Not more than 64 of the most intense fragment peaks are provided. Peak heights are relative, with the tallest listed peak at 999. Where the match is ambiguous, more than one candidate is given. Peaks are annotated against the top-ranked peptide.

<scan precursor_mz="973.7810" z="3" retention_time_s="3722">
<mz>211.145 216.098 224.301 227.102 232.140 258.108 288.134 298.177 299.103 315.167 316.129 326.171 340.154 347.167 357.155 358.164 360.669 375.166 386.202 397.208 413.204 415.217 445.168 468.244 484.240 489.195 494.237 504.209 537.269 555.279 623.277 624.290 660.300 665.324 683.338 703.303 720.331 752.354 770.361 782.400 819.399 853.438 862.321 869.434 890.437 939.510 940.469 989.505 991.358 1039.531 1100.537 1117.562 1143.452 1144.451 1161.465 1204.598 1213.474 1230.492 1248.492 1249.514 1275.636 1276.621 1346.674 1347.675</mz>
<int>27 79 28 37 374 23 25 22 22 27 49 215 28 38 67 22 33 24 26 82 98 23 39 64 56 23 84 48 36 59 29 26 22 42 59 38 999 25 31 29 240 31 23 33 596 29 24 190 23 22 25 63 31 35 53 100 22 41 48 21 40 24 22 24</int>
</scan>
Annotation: 232.140: y2 +GR, 347.167: y3 +D, 494.237: y4 +F, 623.277: y5 +E, 720.331: y6 +P, 360.669: y6^2, 819.399: y7 +V, 890.437: y8 +A, 989.505: y9 +V, 1117.562: y10 +Q, 1204.598: y11 +S, 1275.636: y12 +A, 1346.674: y13 +A, 375.166: b3 +STW, 504.209: b4 +E, 862.321: b7 +END, 991.358: b8 +E, 1161.465: b10 +GL, 1248.492: b11 +S, 703.303: y6-NH3, 1100.537: y10-NH3, 665.324: y13-NH3^2, 357.155: b3-H2O, 1143.452: b10-H2O, 1144.451: b10-NH3, 1230.492: b11-H2O, 211.145: int. PL, 216.098: int. SQ, 227.102: int. PE, 258.108: int. DAA, 288.134: int. TW, 298.177: int. LSP, 315.167: int. SQV, 316.129: int. WE, 326.171: int. PLD, 386.202: int. ASQV, 397.208: int. PLDA, 413.204: int. SPLD, 468.244: int. PLDAA, 489.195: int. PEFD, 555.279: int. PLDAAS, 1347.675: y13 13C
Potential peptides:
1. STWEENDEGLSPLDAASQVAVPEFDGR, 99%
Elemental formula: C125H187N33O48 | Theoretical neutral mass: 2918.3206 Da | Mass error: +0.2 ppm | Explained intensity: 87% | Cleavages seen: 18 of 26 | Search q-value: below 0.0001 | Neutral mass: 2918.321 Da

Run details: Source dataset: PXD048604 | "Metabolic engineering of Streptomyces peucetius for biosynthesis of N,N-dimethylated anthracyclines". Species sampled: Streptomyces peucetius subsp. caesius. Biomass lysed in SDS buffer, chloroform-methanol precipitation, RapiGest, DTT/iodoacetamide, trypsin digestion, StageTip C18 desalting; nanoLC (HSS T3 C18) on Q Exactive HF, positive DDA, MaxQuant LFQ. The peptides come from proteins digested with trypsin. Fragmentation was carried out by HCD, with Q Exactive HF as the instrument.